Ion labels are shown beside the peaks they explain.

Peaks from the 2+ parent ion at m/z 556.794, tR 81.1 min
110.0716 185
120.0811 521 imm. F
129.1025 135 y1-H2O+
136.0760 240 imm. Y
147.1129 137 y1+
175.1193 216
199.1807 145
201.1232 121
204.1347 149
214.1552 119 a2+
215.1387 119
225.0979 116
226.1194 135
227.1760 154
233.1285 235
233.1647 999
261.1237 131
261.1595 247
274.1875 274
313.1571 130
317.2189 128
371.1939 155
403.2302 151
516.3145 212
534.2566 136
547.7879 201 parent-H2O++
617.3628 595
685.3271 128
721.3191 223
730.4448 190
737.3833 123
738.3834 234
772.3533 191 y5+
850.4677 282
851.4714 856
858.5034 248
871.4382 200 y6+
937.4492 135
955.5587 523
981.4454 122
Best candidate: QIVWEFYK
Match confidence: probable, 90%
Modifications: none | Chemical formula: C56H77N11O13 | Bond coverage: 3 of 7 | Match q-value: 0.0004

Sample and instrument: This one is from Moorella thermoacetica ATCC 39073. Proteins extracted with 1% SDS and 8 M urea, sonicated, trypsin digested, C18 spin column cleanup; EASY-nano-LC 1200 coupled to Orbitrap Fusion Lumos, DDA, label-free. The digestion used trypsin. MS2 spectra: HCD, acquired on Orbitrap Fusion Lumos.